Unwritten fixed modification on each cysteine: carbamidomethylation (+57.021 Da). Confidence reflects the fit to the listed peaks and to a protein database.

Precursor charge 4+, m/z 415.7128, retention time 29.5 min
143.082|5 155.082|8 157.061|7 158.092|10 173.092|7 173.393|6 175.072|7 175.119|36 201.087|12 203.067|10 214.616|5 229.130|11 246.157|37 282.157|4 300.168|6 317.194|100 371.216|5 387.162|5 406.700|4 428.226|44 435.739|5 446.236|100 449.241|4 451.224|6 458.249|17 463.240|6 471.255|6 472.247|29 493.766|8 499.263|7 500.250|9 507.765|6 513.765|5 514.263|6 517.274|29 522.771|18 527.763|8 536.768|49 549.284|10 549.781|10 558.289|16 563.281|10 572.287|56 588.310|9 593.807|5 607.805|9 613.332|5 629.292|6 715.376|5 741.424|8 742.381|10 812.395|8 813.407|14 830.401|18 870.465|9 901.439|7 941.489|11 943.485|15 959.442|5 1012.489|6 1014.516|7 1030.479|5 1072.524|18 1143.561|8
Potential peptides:
1) SDKIRDDLEAAEAAR, probability 99%
Modified residues: none
Monoisotopic mass: 1658.8224 Da
Precursor error: -0.2 ppm
Explained intensity: 75%
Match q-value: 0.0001
Source protein: ATP synthase subunit b (atpF, A0A0D8FWR0)
Protein's organism: Ferrimicrobium acidiphilum
Measured neutral mass: 1658.822 Da
Fragment ions:
| m/z | ion |
|---|---|
| 143.082 | internal-AA |
| 158.092 | y1-NH3 |
| 173.092 | internal-EA-CO |
| 175.072 | a2 |
| 175.119 | y1 |
| 201.087 | internal-EA |
| 203.067 | b2 |
| 214.616 | y4-H2O^2 |
| 229.130 | y2-NH3 |
| 246.157 | y2 |
| 300.168 | y3-NH3 |
| 317.194 | y3 |
| 387.162 | internal-RDD |
| 406.700 | b7-H2O^2 |
| 428.226 | y4-H2O |
| 446.236 | y4 |
| 463.240 | b8-H2O^2 |
| 472.247 | b8^2 |
| 499.263 | y5-H2O |
| 500.250 | y5-NH3 |
| 517.274 | y5 |
| 527.763 | b9-H2O^2 |
| 536.768 | b9^2 |
| 563.281 | b10-H2O^2 |
| 572.287 | b10^2 |
| 588.310 | y6 |
| 607.805 | b11^2 |
| 715.376 | b6 |
| 812.395 | b7-H2O |
| 813.407 | y8-NH3 |
| 830.401 | b7 |
| 943.485 | b8 |
| 1072.524 | b9 |
| 1143.561 | b10 |

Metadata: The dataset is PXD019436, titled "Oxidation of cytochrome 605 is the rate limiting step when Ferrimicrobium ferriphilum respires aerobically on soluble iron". The specimen is from Ferrimicrobium acidiphilum DSM 19497. The study asks which respiratory proteins let the acidophilic actinobacterium Ferrimicrobium acidiphilum oxidise extracellular ferrous iron, combining in situ absorbance kinetics on intact cells with genomic and proteomic analysis. For the proteome, a single cell pellet was digested and fractionated offline into 12 fractions, each analysed by LC-MS/MS. Sample details: run type: fraction series; strain: DSM 19497; material: cells; fraction: basic reverse phase fraction 02. Digest: trypsin. How were the spectra acquired? On Orbitrap Fusion, using HCD.